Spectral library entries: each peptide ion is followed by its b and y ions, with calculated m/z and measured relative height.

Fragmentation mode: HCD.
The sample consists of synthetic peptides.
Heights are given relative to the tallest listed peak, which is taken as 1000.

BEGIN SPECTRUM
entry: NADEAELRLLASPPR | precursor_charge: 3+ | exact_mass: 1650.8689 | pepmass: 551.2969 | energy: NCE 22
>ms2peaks
175.119 = 3 y1
185.116 = 4 y3^2
186.087 = 288 b2
228.632 = 12 y4^2
264.150 = 11 y5^2
272.172 = 2 y2
301.114 = 48 b3
320.692 = 8 y6^2
369.224 = 42 y3
377.235 = 3 y7^2
430.157 = 46 b4
450.215 = 66 b8^2
455.285 = 37 y8^2
456.257 = 89 y4
501.194 = 17 b5
506.757 = 68 b9^2
511.827 = 88 y9^2
527.294 = 204 y5
563.299 = 61 b10^2
576.348 = 131 y10^2
598.817 = 38 b11^2
611.867 = 259 y11^2
630.237 = 8 b6
640.378 = 31 y6
642.333 = 10 b12^2
676.388 = 264 y12^2
733.902 = 1000 y13^2
739.386 = 5 b14^2
743.321 = 4 b7
753.462 = 23 y7
769.420 = 107 y14^2
899.422 = 9 b8
1012.506 = 24 b9
1125.590 = 4 b10
1196.627 = 2 b11
END SPECTRUM

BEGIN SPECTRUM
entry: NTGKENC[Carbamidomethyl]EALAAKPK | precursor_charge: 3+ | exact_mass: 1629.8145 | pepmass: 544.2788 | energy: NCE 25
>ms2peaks
147.113 = 105 y1
216.098 = 427 b2
244.166 = 200 y2
257.671 = 64 y5^2
314.213 = 175 y6^2
349.732 = 141 y7^2
372.261 = 83 y3
402.669 = 88 b7^2
443.298 = 402 y4
467.190 = 504 b8^2
502.709 = 652 b9^2
514.335 = 1000 y5
530.257 = 99 b5
559.251 = 207 b10^2
615.811 = 137 y11^2
627.419 = 658 y6
644.300 = 108 b6
698.456 = 469 y7
708.369 = 897 y13^2
758.893 = 175 y14^2
1004.410 = 119 b9
END SPECTRUM

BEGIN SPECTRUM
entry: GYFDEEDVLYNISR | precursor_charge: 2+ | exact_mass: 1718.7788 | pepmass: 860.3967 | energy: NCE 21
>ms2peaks
175.119 = 95 y1
221.092 = 203 b2
262.151 = 411 y2
368.160 = 162 b3
375.235 = 184 y3
483.187 = 121 b4
489.278 = 666 y4
612.230 = 147 b5
619.307 = 15 y10^2
652.341 = 976 y5
750.354 = 335 y12^2
765.425 = 1000 y6
831.886 = 51 y13^2
856.300 = 158 b7
864.494 = 290 y7
955.368 = 374 b8
979.521 = 501 y8
1068.452 = 316 b9
1108.563 = 445 y9
1231.515 = 172 b10
1237.606 = 236 y10
1345.558 = 60 b11
1352.633 = 384 y11
1458.642 = 109 b12
1499.701 = 99 y12
1545.674 = 26 b13
END SPECTRUM